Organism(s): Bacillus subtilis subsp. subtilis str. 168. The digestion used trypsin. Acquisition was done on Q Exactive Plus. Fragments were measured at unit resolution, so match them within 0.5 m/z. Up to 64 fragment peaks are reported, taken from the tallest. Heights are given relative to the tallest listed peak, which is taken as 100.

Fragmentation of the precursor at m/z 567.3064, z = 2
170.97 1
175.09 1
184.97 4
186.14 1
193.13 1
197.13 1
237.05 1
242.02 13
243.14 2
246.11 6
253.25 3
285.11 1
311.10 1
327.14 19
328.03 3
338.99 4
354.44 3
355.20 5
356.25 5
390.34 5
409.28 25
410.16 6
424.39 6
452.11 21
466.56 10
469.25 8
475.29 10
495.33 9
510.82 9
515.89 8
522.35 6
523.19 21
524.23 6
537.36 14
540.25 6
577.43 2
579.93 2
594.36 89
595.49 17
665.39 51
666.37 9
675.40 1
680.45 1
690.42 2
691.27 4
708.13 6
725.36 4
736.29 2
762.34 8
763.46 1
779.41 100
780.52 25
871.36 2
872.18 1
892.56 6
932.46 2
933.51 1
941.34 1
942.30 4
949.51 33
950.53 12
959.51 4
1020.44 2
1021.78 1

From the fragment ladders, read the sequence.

The 2+ precursor at m/z 567.3064 corresponds to a neutral mass of 1132.598 Da.

Take water plus a proton (19.018) as the start and read the y series from the C-terminus:
y2 246.11: +227.09 = a gap consistent with A + R, or K/Q + V, or L/I + N
y3 409.28: +163.17 = Y
y4 537.36: +128.08 = K/Q
y5 594.36: +57.00 = G
y6 665.39: +71.03 = A
y7 779.41: +114.02 = N
y8 892.56: +113.15 = L/I
y9 949.51: +56.95 = G
y10 1020.44: +70.93 = A
The whole peptide (MH+) lies 113.17 above the last y ion, matching L/I

b ions read from the N-terminal end; the starting point is a proton (1.007):
b? 242.02: +241.01 = a gap consistent with K/Q + L/I
b? 355.20: +113.18 = L/I
b? 469.25: +114.05 = N
b? 540.25: +71.00 = A
b? 725.36: +185.11 = a gap consistent with A + N, or G + K/Q
b? 959.51: +234.15 = a gap consistent with A + Y, or F + S, or H + P, or M(+15.99) + S
Delta mass, final b ion to full peptide (MH+ minus water): 156.08 = R

Joining the ladders at b 959.51 and y 246.11: 71.01 = A

Peptide: LAGLNAGQYAR | calculated mass: 1132.599 Da. Caveat: nothing in these steps tells L from I or K from Q.

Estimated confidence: firm, 99%
Identified fragments: b3 242.02, y2 246.11, a4 327.14, b4 355.20, y7 2+ 390.34, y3 409.28, y3 M+1 410.16, b5 469.25, y9 2+ 475.29, y10 2+ 510.82, b6-H2O 522.35, y4 537.36, b6 540.25, y5 594.36, y5 M+1 595.49, y6 665.39, y6 M+1 666.37, b8 725.36, y7-NH3 762.34, y7-NH3 M+1 763.46, y7 779.41, y7 M+1 780.52, y8 892.56, y9-NH3 932.46, y9-NH3 M+1 933.51, y9 949.51, y9 M+1 950.53, b10 959.51, y10 1020.44